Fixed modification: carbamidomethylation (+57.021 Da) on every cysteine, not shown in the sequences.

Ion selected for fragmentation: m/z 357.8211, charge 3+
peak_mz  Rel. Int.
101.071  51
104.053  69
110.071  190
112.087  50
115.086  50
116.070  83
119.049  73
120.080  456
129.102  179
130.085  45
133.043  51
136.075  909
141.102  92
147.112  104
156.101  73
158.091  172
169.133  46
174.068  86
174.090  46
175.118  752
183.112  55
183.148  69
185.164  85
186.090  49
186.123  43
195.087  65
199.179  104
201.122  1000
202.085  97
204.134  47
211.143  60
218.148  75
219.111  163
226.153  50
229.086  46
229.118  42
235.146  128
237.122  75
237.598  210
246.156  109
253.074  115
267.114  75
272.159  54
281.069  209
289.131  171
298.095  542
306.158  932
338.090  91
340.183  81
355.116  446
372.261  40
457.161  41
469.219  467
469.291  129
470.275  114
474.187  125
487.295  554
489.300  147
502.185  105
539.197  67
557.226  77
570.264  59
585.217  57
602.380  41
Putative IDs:
#1 CHGFTYMR [99%]
PTMs: only the fixed ones
Elemental formula: C46H66N14O12S2
Matched intensity: 52%
Bond coverage: 6 of 7
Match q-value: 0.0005
Measured neutral mass: 1070.441 Da
Order not shown by the fragments: C1-H2
Peaks accounted for: 104.053 = immonium M, 110.071 = immonium H, 112.087 = immonium R-NH3, 120.080 = immonium F, 133.043 = a1, 136.075 = immonium Y, 158.091 = y1-NH3, 175.118 = y1, 195.087 = HG internal, 289.131 = y2-NH3, 298.095 = b2, 306.158 = y2, 355.116 = b3, 469.219 = y3, 474.187 = a4, 502.185 = b4, 570.264 = y4, 585.217 = b5-H2O

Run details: Species sampled: Saccharomycopsis capsularis. For digestion, trypsin was used. The measurements were made on Q Exactive. Where isotope peaks gave a fragment's charge, it was converted to its singly charged m/z.